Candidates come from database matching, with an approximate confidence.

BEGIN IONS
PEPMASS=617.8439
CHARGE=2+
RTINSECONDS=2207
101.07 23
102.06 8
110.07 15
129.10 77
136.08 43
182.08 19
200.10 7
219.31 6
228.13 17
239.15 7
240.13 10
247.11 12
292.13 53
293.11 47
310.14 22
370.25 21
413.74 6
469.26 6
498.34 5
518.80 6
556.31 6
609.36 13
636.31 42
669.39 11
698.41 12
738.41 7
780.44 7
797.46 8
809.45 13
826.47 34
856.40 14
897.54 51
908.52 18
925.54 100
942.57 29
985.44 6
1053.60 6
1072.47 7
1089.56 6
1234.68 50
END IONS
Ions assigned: 182.08 -> y1 +Y; 310.14 -> y2 +Q; 370.25 -> b3 +KQL; 498.34 -> b4 +K; 698.41 -> b6 +EA; 826.47 -> b7 +Q; 413.74 -> b7^2+; 925.54 -> b8 +V; 1053.60 -> b9 +Q; 292.13 -> y2-H2O; 293.11 -> y2-NH3; 1089.56 -> y9-NH3; 239.15 -> b2-H2O; 240.13 -> b2-NH3; 609.36 -> b5-H2O; 809.45 -> b7-NH3; 908.52 -> b8-NH3; 518.80 -> b9-NH3^2+; 897.54 -> a8; 200.10 -> internal AQ; 228.13 -> internal QV; 101.07 -> Imm-Q; 102.06 -> Imm-E; 136.08 -> Imm-Y
Candidates:
#1 KQLKEAQVQY | 99%
Mods: none
Formula: C55H91N15O17
Mass error: +1.2 ppm
Taxon: Homo sapiens
Observed mass: 1233.673 Da
Order taken from the database: K1-L3, E5-A6

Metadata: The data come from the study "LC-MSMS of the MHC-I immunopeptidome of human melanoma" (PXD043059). The analysed material came from Homo sapiens. The sample: extract: MHC class I immunoprecipitated peptides. Digestion: none; peptides measured without protease treatment. Data acquired on orbitrap.